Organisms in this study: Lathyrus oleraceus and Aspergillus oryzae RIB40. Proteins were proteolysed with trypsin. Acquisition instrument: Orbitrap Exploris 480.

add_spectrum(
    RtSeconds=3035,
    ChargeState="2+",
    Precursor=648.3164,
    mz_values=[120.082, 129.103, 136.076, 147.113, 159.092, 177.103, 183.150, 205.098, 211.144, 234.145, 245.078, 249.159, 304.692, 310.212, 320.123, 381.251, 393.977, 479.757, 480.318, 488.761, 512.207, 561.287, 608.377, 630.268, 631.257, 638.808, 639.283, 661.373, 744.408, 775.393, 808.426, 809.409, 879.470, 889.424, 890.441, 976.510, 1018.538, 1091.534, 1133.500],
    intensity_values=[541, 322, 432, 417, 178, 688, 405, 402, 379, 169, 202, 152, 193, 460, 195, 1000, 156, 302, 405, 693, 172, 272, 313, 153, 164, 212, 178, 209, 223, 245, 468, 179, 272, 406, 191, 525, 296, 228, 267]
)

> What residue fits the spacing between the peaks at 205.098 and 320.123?
They sit 115.025 apart, and that matches aspartate (D) (residue mass 115.027).

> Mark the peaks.
147.113 -> y1, 234.145 -> y2, 808.426 -> y7, 879.470 -> y8, 976.510 -> y9, 488.761 -> y9(2+), 1091.534 -> y10, 205.098 -> b2, 320.123 -> b3, 129.103 -> y1-H2O, 479.757 -> y9-H2O(2+), 177.103 -> a2, 120.082 -> imm. F, 159.092 -> imm. W

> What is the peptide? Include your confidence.
GFDPATSTWVSK, probability 0.99

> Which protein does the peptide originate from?
DNA, SC001 (AO090001000291, Q2UNN7, Aspergillus oryzae), residues 34 to 45.